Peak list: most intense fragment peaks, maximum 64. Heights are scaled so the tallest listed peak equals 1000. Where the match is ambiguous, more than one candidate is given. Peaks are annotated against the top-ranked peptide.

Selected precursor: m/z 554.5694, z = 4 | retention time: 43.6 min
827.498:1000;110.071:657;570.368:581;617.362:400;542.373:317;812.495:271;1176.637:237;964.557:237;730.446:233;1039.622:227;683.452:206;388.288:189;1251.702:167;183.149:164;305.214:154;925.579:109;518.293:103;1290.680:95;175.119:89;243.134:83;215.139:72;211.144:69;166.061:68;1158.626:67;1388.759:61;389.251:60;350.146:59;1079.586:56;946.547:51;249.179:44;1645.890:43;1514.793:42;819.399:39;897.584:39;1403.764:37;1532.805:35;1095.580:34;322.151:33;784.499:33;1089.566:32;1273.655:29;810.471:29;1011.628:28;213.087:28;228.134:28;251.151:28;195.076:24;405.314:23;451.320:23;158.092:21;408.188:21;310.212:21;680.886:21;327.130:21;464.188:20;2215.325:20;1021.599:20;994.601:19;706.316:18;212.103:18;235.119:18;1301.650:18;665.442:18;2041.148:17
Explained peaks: {"imm H": 110.071, "y1-NH3": 158.092, "y1": 175.119, "int PI-CO": 183.149, "int PI": 211.144, "int NP": 212.103, "int PD": 213.087, "int TL": 215.139, "int IN": 228.134, "int HP": 235.119, "int LE": 243.134, "int HL": 251.151, "cleaved tag": 305.214, "int PIV": 310.212, "int NPD": 327.130, "int PDH": 350.146, "y3": 389.251, "a1": 405.314, "int NPDH": 464.188, "y4": 518.293, "a2": 542.373, "b2": 570.368, "y5": 617.362, "b3-H2O": 665.442, "b3": 683.452, "y6": 730.446, "a4": 784.499, "y7-NH3": 810.471, "b4": 812.495, "y7": 827.498, "a5": 897.584, "b5": 925.579, "y8-H2O": 946.547, "y8": 964.557, "a6": 1011.628, "b6": 1039.622, "y9": 1079.586, "y10-H2O": 1158.626, "y10": 1176.637, "b8": 1251.702, "y11-NH3": 1273.655, "y11": 1290.680, "b9": 1388.759, "y12": 1403.764, "y13-H2O": 1514.793, "y13": 1532.805, "y14": 1645.890, "b15": 2041.148}
Proposed sequence: K[+304.2071]HLEINPDHPIVETLR
Certainty: 70%
Alternatives: [+304.2071]-KHLEINPDHPIVETLR (30%)
The fragments leave the site open.

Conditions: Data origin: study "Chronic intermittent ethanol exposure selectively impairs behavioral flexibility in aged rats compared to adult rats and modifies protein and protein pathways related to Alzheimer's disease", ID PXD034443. The sample was sourced from Rattus norvegicus. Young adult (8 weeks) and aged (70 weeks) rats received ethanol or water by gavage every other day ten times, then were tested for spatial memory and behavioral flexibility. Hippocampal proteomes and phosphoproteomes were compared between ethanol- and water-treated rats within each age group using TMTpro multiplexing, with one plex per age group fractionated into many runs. Sample conditions: material: hippocampus; time: young adult (8 weeks old at start); tmt mix: ethanol gavage and water gavage rats; fraction: 20. Proteins were subjected to digestion with trypsin. The spectra were recorded on Q Exactive HF.